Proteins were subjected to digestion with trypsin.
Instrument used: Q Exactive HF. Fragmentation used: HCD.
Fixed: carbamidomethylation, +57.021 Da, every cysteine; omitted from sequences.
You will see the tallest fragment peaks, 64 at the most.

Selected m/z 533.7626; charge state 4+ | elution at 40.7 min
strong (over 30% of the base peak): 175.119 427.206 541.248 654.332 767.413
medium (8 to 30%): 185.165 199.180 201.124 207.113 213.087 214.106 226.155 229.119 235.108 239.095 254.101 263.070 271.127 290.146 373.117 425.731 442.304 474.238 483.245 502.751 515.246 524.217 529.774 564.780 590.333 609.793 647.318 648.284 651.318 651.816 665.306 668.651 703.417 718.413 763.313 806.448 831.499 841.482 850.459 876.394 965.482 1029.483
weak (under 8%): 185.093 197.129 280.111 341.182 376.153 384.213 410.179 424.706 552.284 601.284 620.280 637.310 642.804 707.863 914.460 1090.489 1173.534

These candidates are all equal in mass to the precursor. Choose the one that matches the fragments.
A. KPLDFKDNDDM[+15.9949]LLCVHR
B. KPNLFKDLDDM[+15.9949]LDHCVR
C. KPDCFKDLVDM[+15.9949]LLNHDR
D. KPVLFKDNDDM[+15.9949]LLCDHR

Option: C; peptide: KPDCFKDLVDM[+15.9949]LLNHDR. Count the b and y ions that match: 3 for A, 4 for B, 20 for C and 5 for D.

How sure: very high
Peak annotations:
y1: 175.119
int(PD-CO): 185.093
int(DL-CO): 201.124
int(PD): 213.087
y3++: 214.106
b2: 226.155
int(DL): 229.119
int(DM[+15.9949]): 263.070
y4++: 271.127
y2: 290.146
b3: 341.182
int(PDC): 373.117
int(DM[+15.9949]L): 376.153
y6++: 384.213
y3-NH3: 410.179
y3: 427.206
y8-CH4SO++: 483.245
b8++: 502.751
y8++: 515.246
y4-NH3: 524.217
y4: 541.248
b9++: 552.284
y9++: 564.780
b10-NH3++: 601.284
b10++: 609.793
y5-NH3: 637.310
b5: 648.284
y5: 654.332
y16+++: 668.651
int(PDCFKD): 763.313
y6: 767.413
y7-CH4SO: 850.459
y7: 914.460
y8-CH4SO: 965.482
y8: 1029.483